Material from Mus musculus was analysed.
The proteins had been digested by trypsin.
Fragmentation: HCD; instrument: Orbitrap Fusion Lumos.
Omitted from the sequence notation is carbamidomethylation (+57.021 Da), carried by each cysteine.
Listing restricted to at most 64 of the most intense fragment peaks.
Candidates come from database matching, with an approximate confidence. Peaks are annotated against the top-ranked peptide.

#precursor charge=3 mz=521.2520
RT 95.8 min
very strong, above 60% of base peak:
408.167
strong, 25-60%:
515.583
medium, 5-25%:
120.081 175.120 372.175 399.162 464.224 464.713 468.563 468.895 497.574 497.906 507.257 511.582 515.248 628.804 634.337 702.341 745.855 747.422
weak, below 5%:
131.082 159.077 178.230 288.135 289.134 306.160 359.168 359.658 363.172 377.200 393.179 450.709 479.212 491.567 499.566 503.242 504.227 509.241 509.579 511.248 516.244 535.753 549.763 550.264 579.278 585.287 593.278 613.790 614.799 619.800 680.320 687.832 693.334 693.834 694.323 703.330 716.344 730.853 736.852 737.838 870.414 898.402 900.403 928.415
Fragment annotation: y1 +R at 175.120, y2 +M at 306.160, y3 +A at 377.200, y4 +S at 464.224, y6 +LG at 634.337, y7 +I at 747.422, y8 +D(ca) at 900.403, y8(2+) at 450.709, y9(2+) +G at 479.212, y10(2+) +L at 535.753, y11(2+) +V at 585.287, y12(2+) +S at 628.804, y13(2+) +F at 702.341, y13(3+) at 468.563, y14(2+) +S at 745.855, y14(3+) at 497.574, b2 +AS at 159.077, b4 +FS at 393.179, b9 at 928.415, y2-NH3 at 289.134, y5-H2O at 503.242, y5-NH3 at 504.227, y12-H2O(2+) at 619.800, y13-H2O(2+) at 693.334, y13-NH3(2+) at 693.834, y14-H2O(2+) at 736.852, b3-H2O at 288.135, a2 at 131.082, parent-H2O(3+) at 515.248, parent-NH3(3+) at 515.583, F immonium at 120.081, y13(3+) M+1 at 468.895, y14(3+) M+1 at 497.906
Assignment: ASFSVLGDILGSAMR, carrying a calcium ion in place of two protons (+37.947 Da) at an undetermined site
Estimated confidence: high, 90%
Source protein: Alpha-2-macroglobulin (A2M, Q7SIH1)
Measured neutral mass: 1560.734 Da